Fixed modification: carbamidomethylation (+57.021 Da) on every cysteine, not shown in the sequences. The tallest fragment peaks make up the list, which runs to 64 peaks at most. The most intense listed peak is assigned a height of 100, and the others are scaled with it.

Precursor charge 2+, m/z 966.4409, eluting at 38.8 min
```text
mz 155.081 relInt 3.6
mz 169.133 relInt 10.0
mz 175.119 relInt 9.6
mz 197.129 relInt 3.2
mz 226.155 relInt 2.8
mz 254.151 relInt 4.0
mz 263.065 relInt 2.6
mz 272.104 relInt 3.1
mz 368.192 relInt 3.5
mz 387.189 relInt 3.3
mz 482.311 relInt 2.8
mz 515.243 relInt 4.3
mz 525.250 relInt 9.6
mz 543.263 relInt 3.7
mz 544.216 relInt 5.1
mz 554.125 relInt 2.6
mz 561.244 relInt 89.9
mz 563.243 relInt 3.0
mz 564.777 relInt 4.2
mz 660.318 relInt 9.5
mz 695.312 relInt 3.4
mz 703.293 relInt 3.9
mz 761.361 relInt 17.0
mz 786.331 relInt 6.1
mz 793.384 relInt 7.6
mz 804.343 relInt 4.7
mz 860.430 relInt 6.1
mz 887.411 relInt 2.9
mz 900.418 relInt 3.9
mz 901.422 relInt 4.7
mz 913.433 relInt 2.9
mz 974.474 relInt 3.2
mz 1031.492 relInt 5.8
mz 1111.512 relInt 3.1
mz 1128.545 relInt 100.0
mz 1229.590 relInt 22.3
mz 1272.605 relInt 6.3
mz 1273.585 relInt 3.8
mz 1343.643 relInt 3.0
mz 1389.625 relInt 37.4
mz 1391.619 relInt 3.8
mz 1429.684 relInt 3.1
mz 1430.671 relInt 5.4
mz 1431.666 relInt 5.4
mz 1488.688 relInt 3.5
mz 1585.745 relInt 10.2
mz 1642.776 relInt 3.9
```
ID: GTMGPVCTPGNVTVPCER
Confidence: 0.99
Calculated monoisotopic mass: 1930.8699 Da
Bond coverage: 14 of 17
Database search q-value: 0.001
Observed mass: 1930.867 Da
Peptide ends: one end was not made by the enzyme
Stretches of unproven order: G1-T2, P15-E17
Labelled peaks: 155.081 internal-GP | 169.133 internal-PV-CO | 175.119 y1+ | 197.129 internal-PV | 254.151 internal-GPV | 272.104 b3-H2O+ | 368.192 internal-PGNV | 525.250 b6-H2O+ | 543.263 b6+ | 544.216 y4-NH3+ | 561.244 y4+ | 564.777 y10++ | 660.318 y5+ | 695.312 y12++ | 703.293 b7+ | 761.361 y6+ | 786.331 b8-H2O+ | 793.384 y14++ | 804.343 b8+ | 860.430 y7+ | 887.411 y16++ | 974.474 y8+ | 1031.492 y9+ | 1111.512 y10-NH3+ | 1128.545 y10+ | 1229.590 y11+ | 1389.625 y12+ | 1488.688 y13+ | 1585.745 y14+ | 1642.776 y15+

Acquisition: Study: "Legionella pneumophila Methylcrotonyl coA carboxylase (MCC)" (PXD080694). The study covers Legionella pneumophila subsp. pneumophila and Legionella pneumophila subsp. pneumophila str. Philadelphia 1. Sample details: strain: Philadelphia 1 (ATCC 33152); extract: StrepXT affinity purification, SDS-PAGE gel band. Proteolytic enzyme: trypsin. Instrument of acquisition: Orbitrap Exploris 240.